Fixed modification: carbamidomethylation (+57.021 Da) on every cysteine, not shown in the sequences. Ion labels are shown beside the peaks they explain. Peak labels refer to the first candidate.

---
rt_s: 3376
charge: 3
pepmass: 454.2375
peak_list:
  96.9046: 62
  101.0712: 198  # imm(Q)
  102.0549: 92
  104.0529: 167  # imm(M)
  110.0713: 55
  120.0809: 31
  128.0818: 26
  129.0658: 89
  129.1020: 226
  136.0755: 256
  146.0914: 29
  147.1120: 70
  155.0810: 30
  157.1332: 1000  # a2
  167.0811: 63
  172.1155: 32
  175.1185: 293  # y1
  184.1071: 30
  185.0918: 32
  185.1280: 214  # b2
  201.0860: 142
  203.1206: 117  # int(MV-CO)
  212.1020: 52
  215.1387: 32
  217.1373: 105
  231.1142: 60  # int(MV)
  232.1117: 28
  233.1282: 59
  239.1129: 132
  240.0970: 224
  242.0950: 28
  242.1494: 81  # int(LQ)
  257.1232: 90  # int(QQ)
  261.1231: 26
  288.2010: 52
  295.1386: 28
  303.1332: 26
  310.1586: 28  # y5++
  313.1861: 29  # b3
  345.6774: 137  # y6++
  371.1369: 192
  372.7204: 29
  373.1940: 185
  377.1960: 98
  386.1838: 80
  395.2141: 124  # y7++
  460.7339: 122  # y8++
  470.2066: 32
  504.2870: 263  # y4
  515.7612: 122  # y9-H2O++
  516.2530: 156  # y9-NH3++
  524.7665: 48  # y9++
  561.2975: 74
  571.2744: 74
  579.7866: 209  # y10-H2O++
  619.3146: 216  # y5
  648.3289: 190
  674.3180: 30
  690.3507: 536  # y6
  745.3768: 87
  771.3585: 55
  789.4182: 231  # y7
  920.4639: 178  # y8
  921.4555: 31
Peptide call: ALQQMVADSNKR
Est. probability: 99%
Close rivals: none close
Chemical formula: C55H97N19O19S; Precursor mass error: -1.6 ppm; Intensity explained: 59%; Measured neutral mass: 1359.691 Da; Cleavage: one end was not made by the enzyme; Residues whose order the peaks leave open: A1-L2, S9-K11

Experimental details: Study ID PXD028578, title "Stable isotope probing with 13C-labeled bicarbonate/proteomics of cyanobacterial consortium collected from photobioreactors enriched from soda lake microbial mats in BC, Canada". Sample organism: Phormidium sp. OSCR. Experimental condition: material: cell pellet; treatment: 13C-bicarbonate (2% 13C); setting: stirred photobioreactor, 16:8 h light:dark. The peptides come from proteins digested with trypsin. Mass spectrometer Q Exactive, fragmentation HCD.